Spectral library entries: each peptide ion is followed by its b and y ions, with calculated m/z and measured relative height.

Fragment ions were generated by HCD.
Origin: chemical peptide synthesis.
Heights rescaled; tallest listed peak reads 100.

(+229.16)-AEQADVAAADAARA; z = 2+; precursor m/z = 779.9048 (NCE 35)
246.156 (rel. int. 4) (y(2))
301.207 (rel. int. 19) (b(1))
317.193 (rel. int. 14) (y(3))
388.230 (rel. int. 75) (y(4))
430.250 (rel. int. 23) (b(2))
503.257 (rel. int. 4) (y(5))
558.308 (rel. int. 14) (b(3))
574.294 (rel. int. 4) (y(6))
629.346 (rel. int. 7) (b(4))
645.331 (rel. int. 5) (y(7))
716.369 (rel. int. 7) (y(8))
735.381 (rel. int. 9) (b(13)++)
744.373 (rel. int. 100) (b(5))
815.437 (rel. int. 32) (y(9))
843.441 (rel. int. 14) (b(6))
914.478 (rel. int. 12) (b(7))
930.464 (rel. int. 7) (y(10))
985.515 (rel. int. 7) (b(8))
1001.501 (rel. int. 7) (y(11))
1056.552 (rel. int. 4) (b(9))
1129.560 (rel. int. 7) (y(12))
1171.579 (rel. int. 14) (b(10))
1242.616 (rel. int. 2) (b(11))
1258.602 (rel. int. 7) (y(13))

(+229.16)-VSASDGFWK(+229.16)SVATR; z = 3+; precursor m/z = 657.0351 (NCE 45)
175.119 (rel. int. 100) (y(1))
276.167 (rel. int. 12) (y(2))
329.239 (rel. int. 59) (b(1))
347.204 (rel. int. 17) (y(3))
416.271 (rel. int. 39) (b(2))
445.785 (rel. int. 2) (y(6)++)
446.272 (rel. int. 12) (y(4))
487.308 (rel. int. 24) (b(3))
533.304 (rel. int. 27) (y(5))
538.824 (rel. int. 6) (y(7)++)
574.340 (rel. int. 16) (b(4))
612.359 (rel. int. 2) (y(8)++)
640.869 (rel. int. 19) (y(9)++)
689.367 (rel. int. 62) (b(5))
698.383 (rel. int. 3) (y(10)++)
718.901 (rel. int. 10) (b(9)++)
746.388 (rel. int. 53) (b(6))
762.417 (rel. int. 7) (b(10)++)
820.933 (rel. int. 5) (y(13)++)
847.469 (rel. int. 5) (b(12)++)
890.562 (rel. int. 8) (y(6))
893.457 (rel. int. 30) (b(7))
1076.641 (rel. int. 8) (y(7))
1079.536 (rel. int. 10) (b(8))
1280.731 (rel. int. 13) (y(9))
1395.758 (rel. int. 3) (y(10))
1482.790 (rel. int. 4) (y(11))
1640.859 (rel. int. 5) (y(13))

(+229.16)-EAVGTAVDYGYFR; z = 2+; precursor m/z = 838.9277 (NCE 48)
175.119 (rel. int. 55) (y(1))
322.187 (rel. int. 12) (y(2))
359.213 (rel. int. 100) (b(1))
430.250 (rel. int. 64) (b(2))
485.251 (rel. int. 4) (y(3))
529.318 (rel. int. 23) (b(3))
542.272 (rel. int. 6) (y(4))
586.340 (rel. int. 19) (b(4))
687.387 (rel. int. 17) (b(5))
705.336 (rel. int. 41) (y(5))
758.425 (rel. int. 12) (b(6))
820.362 (rel. int. 2) (y(6))
857.493 (rel. int. 2) (b(7))
972.520 (rel. int. 8) (b(8))
990.468 (rel. int. 1) (y(8))
1148.537 (rel. int. 2) (y(10))

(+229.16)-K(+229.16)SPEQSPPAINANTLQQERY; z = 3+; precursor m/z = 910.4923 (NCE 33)
182.081 (rel. int. 2) (y(1))
294.218 (rel. int. 3) (b(1)++)
337.734 (rel. int. 8) (b(2)++)
338.182 (rel. int. 12) (y(2))
450.781 (rel. int. 30) (b(4)++)
467.225 (rel. int. 3) (y(3))
514.811 (rel. int. 51) (b(5)++)
558.327 (rel. int. 94) (b(6)++)
587.428 (rel. int. 12) (b(1))
595.283 (rel. int. 8) (y(4))
606.853 (rel. int. 24) (b(7)++)
655.379 (rel. int. 5) (b(8)++)
674.460 (rel. int. 9) (b(2))
690.898 (rel. int. 61) (b(9)++)
723.342 (rel. int. 12) (y(5))
747.440 (rel. int. 25) (b(10)++)
759.389 (rel. int. 4) (y(13)++)
804.461 (rel. int. 16) (b(11)++)
807.915 (rel. int. 100) (y(14)++)
836.426 (rel. int. 10) (y(6))
839.980 (rel. int. 9) (b(12)++)
851.431 (rel. int. 3) (y(15)++)
897.002 (rel. int. 6) (b(13)++)
900.555 (rel. int. 11) (b(4))
937.474 (rel. int. 9) (y(7))
947.525 (rel. int. 4) (b(14)++)
1028.614 (rel. int. 23) (b(5))
1051.517 (rel. int. 17) (y(8))
1115.646 (rel. int. 40) (b(6))
1122.554 (rel. int. 13) (y(9))
1196.647 (rel. int. 2) (b(18)++)
1236.597 (rel. int. 34) (y(10))
1349.681 (rel. int. 10) (y(11))
1420.718 (rel. int. 6) (y(12))
1517.771 (rel. int. 19) (y(13))
1614.823 (rel. int. 11) (y(14))

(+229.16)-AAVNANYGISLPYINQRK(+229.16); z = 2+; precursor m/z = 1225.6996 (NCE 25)
1103.605 (rel. int. 33) (b(9))
1147.678 (rel. int. 100) (y(7))
1303.721 (rel. int. 33) (b(11))
1347.795 (rel. int. 33) (y(9))